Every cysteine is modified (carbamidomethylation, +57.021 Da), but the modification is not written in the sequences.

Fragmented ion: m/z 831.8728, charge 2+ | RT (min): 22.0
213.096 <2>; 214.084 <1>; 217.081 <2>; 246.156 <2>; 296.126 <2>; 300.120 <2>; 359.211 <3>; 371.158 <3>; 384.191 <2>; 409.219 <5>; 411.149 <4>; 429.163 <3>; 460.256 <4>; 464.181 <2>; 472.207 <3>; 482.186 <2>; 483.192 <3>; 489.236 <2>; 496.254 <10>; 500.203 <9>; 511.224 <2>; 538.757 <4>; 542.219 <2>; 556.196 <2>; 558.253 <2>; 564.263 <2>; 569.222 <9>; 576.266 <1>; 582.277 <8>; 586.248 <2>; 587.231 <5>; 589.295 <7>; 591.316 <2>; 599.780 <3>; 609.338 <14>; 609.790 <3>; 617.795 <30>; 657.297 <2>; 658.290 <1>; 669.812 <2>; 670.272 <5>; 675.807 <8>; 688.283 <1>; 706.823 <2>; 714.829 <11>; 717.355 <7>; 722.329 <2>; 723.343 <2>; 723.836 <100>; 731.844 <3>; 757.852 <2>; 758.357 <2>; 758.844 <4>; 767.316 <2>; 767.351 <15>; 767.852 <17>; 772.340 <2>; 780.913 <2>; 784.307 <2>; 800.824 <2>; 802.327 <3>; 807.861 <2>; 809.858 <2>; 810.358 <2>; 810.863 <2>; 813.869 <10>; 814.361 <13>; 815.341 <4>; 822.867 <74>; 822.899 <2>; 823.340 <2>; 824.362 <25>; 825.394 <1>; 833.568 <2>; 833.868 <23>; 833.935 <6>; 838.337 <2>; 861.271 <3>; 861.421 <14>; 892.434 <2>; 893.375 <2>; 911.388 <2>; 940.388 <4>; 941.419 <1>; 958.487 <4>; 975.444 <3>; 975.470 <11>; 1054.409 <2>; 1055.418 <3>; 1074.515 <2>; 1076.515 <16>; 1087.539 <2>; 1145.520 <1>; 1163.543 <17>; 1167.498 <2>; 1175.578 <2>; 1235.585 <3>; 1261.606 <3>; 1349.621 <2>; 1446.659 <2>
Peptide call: ESPDASTNHDLSYAR (99%)
Elemental formula: C68H103N21O28; Monoisotopic mass: 1661.7281 Da; Precursor mass error: +1.7 ppm; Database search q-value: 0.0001; Order not fixed by the main ion series: H9-D10, A14-R15
Assigned peaks:
217.081 → b2+
246.156 → y2+
296.126 → b3-H2O+
300.120 → int SPD
371.158 → int SPDA
409.219 → y3+
411.149 → b4-H2O+
429.163 → b4+
472.207 → a5+
482.186 → b5-H2O+
496.254 → y4+
500.203 → b5+
538.757 → y9++
569.222 → b6-H2O+
582.277 → y10++
586.248 → int PDASTN
587.231 → b6+
591.316 → y5-H2O+
609.338 → y5+
617.795 → y11++
670.272 → b7-H2O+
688.283 → b7+
714.829 → y13-H2O++
723.836 → y13++
758.357 → y14-H2O++
758.844 → y14-NH3++
767.351 → y14++
767.852 → y14++ M+1
784.307 → b8-H2O+
802.327 → b8+
822.867 → prec-H2O++
861.421 → y7+
975.470 → y8+
1054.409 → b10+
1076.515 → y9+
1145.520 → y10-H2O+
1163.543 → y10+
1167.498 → b11+
1349.621 → y12+
1446.659 → y13+

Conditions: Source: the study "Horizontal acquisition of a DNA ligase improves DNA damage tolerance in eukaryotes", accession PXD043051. The material is from Adineta vaga. Experimental condition: material: whole animal soluble protein extract. Peptides were generated by digestion with trypsin. Spectrometer: timsTOF Pro.